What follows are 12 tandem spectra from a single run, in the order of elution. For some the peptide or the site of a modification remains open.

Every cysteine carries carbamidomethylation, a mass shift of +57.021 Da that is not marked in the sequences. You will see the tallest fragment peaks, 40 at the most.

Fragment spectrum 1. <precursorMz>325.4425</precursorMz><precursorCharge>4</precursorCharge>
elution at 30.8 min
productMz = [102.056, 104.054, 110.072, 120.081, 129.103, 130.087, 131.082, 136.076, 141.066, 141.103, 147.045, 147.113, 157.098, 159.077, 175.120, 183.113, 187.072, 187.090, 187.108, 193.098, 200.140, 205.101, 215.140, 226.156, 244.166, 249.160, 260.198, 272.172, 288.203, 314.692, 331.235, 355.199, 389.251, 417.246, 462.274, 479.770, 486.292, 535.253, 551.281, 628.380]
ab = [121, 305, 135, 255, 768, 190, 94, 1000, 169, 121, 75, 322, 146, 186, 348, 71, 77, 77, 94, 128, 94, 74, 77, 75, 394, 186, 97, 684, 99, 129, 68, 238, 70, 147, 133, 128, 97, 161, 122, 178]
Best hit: NILDSKPAANKK [90%]
Peaks accounted for:
129.103  y1-H2O
147.113  y1
130.087  y1-NH3
628.380  y6
314.692  y6++
479.770  y9++
200.140  a2
389.251  y3

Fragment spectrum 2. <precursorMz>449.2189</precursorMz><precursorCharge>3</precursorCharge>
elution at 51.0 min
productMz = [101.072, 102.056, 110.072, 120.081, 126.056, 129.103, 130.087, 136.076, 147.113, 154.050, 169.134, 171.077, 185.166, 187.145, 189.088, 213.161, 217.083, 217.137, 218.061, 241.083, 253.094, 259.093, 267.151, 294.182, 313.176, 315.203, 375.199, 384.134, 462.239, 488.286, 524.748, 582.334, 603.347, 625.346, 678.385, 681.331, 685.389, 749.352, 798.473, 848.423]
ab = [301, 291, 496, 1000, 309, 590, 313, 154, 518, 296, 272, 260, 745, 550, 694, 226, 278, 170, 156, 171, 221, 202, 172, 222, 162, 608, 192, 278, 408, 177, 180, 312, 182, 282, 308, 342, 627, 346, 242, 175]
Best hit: SEEEFVHINNK [99%]
Peaks accounted for:
120.081  imm F
189.088  a2
129.103  y1-H2O
147.113  y1
110.072  imm H
130.087  y1-NH3
102.056  imm E
625.346  y5
217.083  b2
375.199  y3
488.286  y4
313.176  y5++

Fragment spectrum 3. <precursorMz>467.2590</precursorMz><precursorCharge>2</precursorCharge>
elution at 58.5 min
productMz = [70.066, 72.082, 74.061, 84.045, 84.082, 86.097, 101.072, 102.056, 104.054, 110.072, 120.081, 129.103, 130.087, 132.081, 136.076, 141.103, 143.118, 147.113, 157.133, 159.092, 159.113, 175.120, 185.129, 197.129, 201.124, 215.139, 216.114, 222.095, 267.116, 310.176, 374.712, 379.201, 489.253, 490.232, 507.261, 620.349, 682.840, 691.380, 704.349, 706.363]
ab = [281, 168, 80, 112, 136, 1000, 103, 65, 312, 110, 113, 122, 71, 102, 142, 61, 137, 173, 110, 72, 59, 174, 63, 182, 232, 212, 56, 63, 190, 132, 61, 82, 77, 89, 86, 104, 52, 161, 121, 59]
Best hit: ELALQTMK [99%]
Peaks accounted for:
86.097  imm L/I
104.054  imm M
215.139  a2
147.113  y1
691.380  y6
84.082  imm K-NH3
129.103  y1-H2O
84.045  imm E-H2O
157.133  internal-LA-CO
620.349  y5
101.072  imm Q
490.232  y4-NH3
507.261  y4
379.201  y3
74.061  imm T
489.253  y4-H2O
130.087  y1-NH3
102.056  a1
185.129  internal-LA

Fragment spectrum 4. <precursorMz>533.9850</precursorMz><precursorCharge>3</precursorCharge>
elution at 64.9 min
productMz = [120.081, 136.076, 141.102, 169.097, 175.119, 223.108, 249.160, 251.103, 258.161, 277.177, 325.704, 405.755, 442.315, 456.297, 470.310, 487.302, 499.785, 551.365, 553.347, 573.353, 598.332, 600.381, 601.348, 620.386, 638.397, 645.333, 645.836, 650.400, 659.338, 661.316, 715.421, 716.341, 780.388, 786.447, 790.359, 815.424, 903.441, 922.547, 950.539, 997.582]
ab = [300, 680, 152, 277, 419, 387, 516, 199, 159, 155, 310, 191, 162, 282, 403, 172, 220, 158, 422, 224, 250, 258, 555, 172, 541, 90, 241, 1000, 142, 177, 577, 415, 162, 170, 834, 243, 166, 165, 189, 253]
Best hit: RPLIASPSQPPPALR [90%]
Peaks accounted for:
650.400  y6
638.397  b6
553.347  y5
175.119  y1
325.704  y6++
456.297  y4
950.539  b9
620.386  b6-H2O
922.547  a9
551.365  b5
277.177  y5++

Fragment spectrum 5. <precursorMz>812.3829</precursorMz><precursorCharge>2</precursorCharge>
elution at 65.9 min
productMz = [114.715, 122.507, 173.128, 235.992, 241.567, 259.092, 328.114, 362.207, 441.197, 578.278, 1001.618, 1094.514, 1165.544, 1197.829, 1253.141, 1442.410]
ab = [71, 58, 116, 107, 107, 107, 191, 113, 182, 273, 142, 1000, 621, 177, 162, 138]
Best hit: EESLAGCSLVESQSK [90%]
Peaks accounted for:
1094.514  y10
1165.544  y11
578.278  y5
328.114  b3-H2O
441.197  b4-H2O
362.207  y3
259.092  b2

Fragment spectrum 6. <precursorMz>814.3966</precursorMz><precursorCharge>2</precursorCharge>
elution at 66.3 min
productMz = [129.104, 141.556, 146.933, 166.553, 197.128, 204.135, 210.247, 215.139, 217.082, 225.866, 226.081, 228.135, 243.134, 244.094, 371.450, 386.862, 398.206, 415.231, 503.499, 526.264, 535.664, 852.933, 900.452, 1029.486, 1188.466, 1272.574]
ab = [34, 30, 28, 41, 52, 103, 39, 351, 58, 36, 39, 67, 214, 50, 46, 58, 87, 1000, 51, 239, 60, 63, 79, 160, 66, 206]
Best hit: EILNEEDEIQPNGK [90%]
Peaks accounted for:
415.231  y4
215.139  a2
526.264  y5-NH3
243.134  b2
1272.574  y11
1029.486  y9
204.135  y2
398.206  y4-NH3
900.452  y8
228.135  internal-LN
244.094  internal-NE
226.081  internal-NE-H2O
129.104  y1-H2O

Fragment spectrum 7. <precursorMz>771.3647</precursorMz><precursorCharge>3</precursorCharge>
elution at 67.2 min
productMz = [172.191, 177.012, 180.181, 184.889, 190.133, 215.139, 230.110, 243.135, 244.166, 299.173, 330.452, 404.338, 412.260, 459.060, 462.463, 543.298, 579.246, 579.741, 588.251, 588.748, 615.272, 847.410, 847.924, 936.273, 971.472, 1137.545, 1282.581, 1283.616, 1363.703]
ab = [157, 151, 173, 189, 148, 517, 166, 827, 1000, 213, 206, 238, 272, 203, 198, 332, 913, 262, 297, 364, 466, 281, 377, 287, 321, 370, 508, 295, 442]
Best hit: LEESCSGSVSSTYSHSALSVPK [60%]
Peaks accounted for:
244.166  y2
243.135  b2
215.139  a2
1363.703  y13
847.410  y17++
412.260  y4-H2O

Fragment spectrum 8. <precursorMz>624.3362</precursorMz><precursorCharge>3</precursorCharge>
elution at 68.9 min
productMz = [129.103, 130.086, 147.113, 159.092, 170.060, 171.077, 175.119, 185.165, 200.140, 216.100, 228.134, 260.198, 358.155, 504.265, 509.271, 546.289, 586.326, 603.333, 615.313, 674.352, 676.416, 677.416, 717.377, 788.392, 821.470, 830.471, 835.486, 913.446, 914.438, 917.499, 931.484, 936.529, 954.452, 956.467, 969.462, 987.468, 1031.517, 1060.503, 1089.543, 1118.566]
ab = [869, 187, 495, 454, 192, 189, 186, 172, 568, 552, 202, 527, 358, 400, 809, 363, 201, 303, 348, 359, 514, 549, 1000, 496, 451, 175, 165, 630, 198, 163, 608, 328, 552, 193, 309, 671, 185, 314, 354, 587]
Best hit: NTLKEPVGDSINVEEVK [99%]
Peaks accounted for:
717.377  y6
129.103  y1-H2O
216.100  b2
147.113  y1
504.265  y4
1089.543  y10
603.333  y5
586.326  b5
130.086  y1-NH3
830.471  y7
917.499  y8
Further peaks fit a co-eluting peptide: IVYGHLDDPANQEIER, 3+, precursor 623.65. Ions: y1 175.119, y4 546.289, y5 674.352, y6 788.392, b8 913.446

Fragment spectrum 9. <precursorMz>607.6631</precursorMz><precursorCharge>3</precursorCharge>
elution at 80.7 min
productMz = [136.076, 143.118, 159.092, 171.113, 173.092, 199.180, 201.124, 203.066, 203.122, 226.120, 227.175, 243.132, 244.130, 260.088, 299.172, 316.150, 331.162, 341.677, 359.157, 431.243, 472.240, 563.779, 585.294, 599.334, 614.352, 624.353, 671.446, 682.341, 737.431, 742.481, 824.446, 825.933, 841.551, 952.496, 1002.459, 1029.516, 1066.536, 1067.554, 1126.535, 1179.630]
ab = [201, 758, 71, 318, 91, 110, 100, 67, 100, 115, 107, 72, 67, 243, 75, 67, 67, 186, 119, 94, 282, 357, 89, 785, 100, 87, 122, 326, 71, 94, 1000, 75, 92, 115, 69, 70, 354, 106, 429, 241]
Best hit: GLSGDVLINGAPQPAHFK [90%]
Peaks accounted for:
824.446  y7
599.334  y5
143.118  a2
1066.536  y10
171.113  b2
260.088  internal-SGD
1179.630  y11
359.157  internal-SGDV
226.120  internal-PQ
952.496  y9
199.180  internal-LI-CO
227.175  internal-LI
201.124  internal-LS
431.243  y3
825.933  y16++
243.132  y4-NH3++
737.431  b8-H2O

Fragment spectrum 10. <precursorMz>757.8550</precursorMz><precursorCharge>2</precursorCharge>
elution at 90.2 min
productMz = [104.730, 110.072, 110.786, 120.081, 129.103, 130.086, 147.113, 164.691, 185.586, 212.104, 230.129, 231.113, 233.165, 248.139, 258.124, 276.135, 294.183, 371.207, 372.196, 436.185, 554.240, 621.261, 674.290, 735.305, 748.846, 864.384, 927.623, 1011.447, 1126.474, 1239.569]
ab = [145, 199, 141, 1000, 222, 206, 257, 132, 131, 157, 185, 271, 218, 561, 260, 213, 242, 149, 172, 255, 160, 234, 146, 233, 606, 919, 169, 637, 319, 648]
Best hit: QFLDFGSVNACEK [99%]
Peaks accounted for:
120.081  imm F
864.384  y8
1239.569  b11
1011.447  y9
748.846  precursor-H2O++
248.139  a2
1126.474  y10
258.124  b2-H2O
147.113  y1
436.185  y3
621.261  y5
129.103  y1-H2O
276.135  b2
130.086  y1-NH3
372.196  b3-NH3
371.207  b3-H2O

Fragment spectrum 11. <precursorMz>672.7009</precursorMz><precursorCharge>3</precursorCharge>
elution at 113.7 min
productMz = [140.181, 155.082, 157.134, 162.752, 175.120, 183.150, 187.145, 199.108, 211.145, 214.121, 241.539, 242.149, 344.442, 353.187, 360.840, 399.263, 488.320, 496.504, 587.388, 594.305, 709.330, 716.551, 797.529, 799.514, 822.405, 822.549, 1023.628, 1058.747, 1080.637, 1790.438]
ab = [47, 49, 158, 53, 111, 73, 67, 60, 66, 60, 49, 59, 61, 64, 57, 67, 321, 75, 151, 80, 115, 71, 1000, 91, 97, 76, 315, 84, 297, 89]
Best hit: ALGGASGGYTTGPEPLVSLLR [90%]
Peaks accounted for:
797.529  y7
488.320  y4
1023.628  y9
1080.637  y10
157.134  a2
587.388  y5
175.120  y1
183.150  internal-PL-CO
399.263  y7++
211.145  internal-PL
242.149  b3
155.082  internal-GP

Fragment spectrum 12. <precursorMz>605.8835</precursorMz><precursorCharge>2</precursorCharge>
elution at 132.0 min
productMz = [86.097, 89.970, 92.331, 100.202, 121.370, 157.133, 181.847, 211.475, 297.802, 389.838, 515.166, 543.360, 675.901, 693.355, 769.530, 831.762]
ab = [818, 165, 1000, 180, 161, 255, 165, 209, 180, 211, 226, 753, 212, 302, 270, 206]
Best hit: VDLNLIAALIR [60%]
Peaks accounted for:
86.097  imm L/I
543.360  y5
769.530  y7

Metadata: This sample is of Mus musculus origin. The digestion used trypsin. Fragmentation by HCD; spectra measured on Q Exactive.